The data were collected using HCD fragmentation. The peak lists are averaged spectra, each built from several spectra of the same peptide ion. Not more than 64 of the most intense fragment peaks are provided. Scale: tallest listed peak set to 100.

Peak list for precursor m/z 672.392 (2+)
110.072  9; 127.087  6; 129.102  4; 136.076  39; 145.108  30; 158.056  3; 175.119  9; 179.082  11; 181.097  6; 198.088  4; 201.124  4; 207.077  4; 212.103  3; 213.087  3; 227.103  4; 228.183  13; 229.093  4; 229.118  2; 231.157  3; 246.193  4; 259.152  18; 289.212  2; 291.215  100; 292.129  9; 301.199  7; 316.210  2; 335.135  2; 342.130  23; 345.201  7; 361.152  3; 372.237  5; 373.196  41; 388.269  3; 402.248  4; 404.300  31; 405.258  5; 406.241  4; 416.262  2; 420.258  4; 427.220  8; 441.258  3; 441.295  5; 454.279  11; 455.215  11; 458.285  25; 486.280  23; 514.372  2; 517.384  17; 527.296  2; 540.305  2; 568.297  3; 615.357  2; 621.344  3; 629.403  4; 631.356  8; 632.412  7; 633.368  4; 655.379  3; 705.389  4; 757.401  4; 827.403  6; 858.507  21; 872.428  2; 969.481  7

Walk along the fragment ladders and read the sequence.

Neutral precursor mass: 1342.769 Da, from m/z 672.392 at charge 2+.

y series read C-terminus first; origin at water plus a proton (19.018):
y1 291.215: +272.197 = K(+144.10)
y2 404.300: +113.085 = L/I
y3 517.384: +113.084 = L/I
y4 632.412: +115.028 = D
y6 858.507: +226.095 = possibly E + P (order not shown)
Subtract the last y ion from the whole peptide (MH+): 485.27 = a stretch of undetermined residues

b-ion series, N-terminus onward, starting at 1.007 (a proton):
b1 259.152: +258.145 = N with the terminal +144.10
b2 373.196: +114.044 = N
b3 486.280: +113.084 = L/I
b(n) 827.403: +341.123 = a stretch of undetermined residues
Interval from the last b ion to the full peptide (MH+ less H2O): 498.36 = a stretch of undetermined residues

The steps fix [+144.1021]-NNL[226.095 Da]DLLK[+144.1021], where a mass stands for residues that they leave open. I and L are not distinguished.

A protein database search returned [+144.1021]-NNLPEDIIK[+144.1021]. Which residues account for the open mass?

PE weighs 226.095, for the gap of 226.095.
The peptide's calculated mass is 1342.770 Da.

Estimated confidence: almost certain
Labelled peaks: 145.108 is whole tag; 201.124 is int. DI-CO; 227.103 is int. PE; 229.118 is int. DI; 231.157 is a1; 259.152 is b1; 291.215 is y1; 342.130 is int. PED; 345.201 is a2; 373.196 is b2; 404.300 is y2; 455.215 is int. LPED; 458.285 is a3; 486.280 is b3; 517.384 is y3; 568.297 is int. PEDII; 632.412 is y4; 827.403 is b6; 858.507 is y6